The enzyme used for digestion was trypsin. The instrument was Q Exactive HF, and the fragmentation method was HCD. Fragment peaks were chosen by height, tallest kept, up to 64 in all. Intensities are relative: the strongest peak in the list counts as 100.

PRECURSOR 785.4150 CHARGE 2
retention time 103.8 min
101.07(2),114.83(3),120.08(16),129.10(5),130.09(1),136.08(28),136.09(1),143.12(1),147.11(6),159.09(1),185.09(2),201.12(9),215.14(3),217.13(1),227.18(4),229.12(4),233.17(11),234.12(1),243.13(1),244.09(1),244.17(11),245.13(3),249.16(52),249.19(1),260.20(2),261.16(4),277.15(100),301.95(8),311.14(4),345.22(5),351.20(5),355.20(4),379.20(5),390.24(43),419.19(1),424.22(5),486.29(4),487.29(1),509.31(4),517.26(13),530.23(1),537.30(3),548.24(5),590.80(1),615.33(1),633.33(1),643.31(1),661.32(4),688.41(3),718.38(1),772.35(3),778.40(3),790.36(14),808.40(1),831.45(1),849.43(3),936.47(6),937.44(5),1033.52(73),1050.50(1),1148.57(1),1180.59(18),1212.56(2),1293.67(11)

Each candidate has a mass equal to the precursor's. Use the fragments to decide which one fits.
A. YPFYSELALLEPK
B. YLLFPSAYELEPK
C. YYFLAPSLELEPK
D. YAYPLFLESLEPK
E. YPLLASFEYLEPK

Answer: B

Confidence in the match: 0.99
Assigned peaks:
m/z 277.15: b2
m/z 1033.52: y9
m/z 249.16: a2
m/z 390.24: b3
m/z 136.08: immonium Y
m/z 1180.59: y10
m/z 120.08: immonium F
m/z 517.26: y9++
m/z 244.17: y2
m/z 233.17: LF-CO internal
m/z 1293.67: y11
m/z 936.47: y8
m/z 147.11: y1
m/z 129.10: y1-H2O
m/z 548.24: PSAYE internal
m/z 486.29: y4
m/z 227.18: LL internal
m/z 261.16: LF internal
m/z 509.31: a4
m/z 661.32: PSAYEL internal
m/z 355.20: y3-H2O
m/z 849.43: y7
m/z 215.14: EL-CO internal
m/z 245.13: FP internal
m/z 778.40: y6
m/z 537.30: b4
m/z 185.09: PS internal
m/z 243.13: EL internal
m/z 130.09: y1-NH3
m/z 419.19: PSAY internal
m/z 615.33: y5
m/z 590.80: y10++
m/z 217.13: FP-CO internal